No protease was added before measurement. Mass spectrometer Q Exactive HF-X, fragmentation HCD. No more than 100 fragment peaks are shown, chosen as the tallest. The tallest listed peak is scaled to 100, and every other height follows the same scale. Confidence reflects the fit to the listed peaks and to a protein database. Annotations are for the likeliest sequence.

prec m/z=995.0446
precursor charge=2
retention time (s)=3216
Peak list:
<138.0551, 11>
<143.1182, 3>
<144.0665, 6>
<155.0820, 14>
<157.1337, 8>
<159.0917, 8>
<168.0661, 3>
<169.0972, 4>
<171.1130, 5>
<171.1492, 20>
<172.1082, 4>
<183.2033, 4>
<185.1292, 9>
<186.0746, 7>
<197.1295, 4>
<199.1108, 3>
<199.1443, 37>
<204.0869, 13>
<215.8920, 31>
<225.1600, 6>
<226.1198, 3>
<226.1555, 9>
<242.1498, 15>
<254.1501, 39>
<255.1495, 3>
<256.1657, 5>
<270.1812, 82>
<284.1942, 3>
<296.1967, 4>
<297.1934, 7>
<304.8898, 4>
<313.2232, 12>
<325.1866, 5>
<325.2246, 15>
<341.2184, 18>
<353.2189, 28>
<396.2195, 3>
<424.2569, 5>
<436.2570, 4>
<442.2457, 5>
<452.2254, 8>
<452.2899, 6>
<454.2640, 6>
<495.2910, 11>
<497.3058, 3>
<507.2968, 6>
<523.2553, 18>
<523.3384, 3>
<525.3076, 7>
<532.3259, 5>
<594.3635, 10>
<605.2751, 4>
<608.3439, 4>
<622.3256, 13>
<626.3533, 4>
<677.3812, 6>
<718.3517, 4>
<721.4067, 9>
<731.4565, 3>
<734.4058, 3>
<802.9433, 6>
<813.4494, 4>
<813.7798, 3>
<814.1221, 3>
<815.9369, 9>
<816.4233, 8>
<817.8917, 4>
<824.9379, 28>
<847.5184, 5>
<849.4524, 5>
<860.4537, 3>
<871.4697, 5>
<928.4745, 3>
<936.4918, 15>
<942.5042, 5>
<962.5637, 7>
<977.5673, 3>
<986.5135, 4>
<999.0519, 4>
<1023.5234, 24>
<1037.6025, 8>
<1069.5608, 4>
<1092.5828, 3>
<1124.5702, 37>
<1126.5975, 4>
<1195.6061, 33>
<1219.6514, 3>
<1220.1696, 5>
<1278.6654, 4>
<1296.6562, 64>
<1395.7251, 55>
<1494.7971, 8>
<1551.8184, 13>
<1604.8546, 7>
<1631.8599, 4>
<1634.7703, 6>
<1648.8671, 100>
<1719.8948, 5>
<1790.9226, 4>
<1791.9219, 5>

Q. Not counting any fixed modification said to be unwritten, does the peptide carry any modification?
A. Nope.

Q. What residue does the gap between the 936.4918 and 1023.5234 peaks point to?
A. Gap 87.0316: serine (S), residue mass 87.0320.

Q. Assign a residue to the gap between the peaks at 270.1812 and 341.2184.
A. It works out to 71.0372, which fits alanine (A) (residue mass 71.0371).

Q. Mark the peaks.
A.
- int(VA-CO), 143.1182
- int(PG), 155.0820
- int(AP), 169.0972
- int(VA), 171.1130
- a2, 171.1492
- b2, 199.1443
- int(APG), 226.1198
- int(VAA), 242.1498
- int(PGV), 254.1501
- int(GVV), 256.1657
- b3, 270.1812
- a4, 313.2232
- int(APGV), 325.1866
- b4, 341.2184
- int(PGVV), 353.2189
- y3, 452.2254
- int(PGVVT), 454.2640
- b6, 495.2910
- int(PGVVTA), 525.3076
- b7, 594.3635
- y5, 622.3256
- y6, 721.4067
- y16-H2O^2, 815.9369
- y16-NH3^2, 816.4233
- y16^2, 824.9379
- y7, 849.4524
- y17^2, 860.4537
- y8, 936.4918
- y9, 1023.5234
- y10, 1124.5702
- y11, 1195.6061
- y12, 1296.6562
- y13, 1395.7251
- y14, 1494.7971
- y15, 1551.8184
- y16, 1648.8671
- y17, 1719.8948

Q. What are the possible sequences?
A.
1. VVAAPGVVTATSSQVVARNY: 99%

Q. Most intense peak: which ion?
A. At m/z 1648.8671: y16, corresponding to the last 16 residues (PGVVTATSSQVVARNY), charge 1+.

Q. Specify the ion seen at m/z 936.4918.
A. m/z 936.4918 corresponds to y8, i.e. the last 8 residues (SQVVARNY), charge 1+.

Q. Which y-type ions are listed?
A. y3, y5, y6, y7, y8, y9, y10, y11, y12, y13, y14, y15, y16 and y17.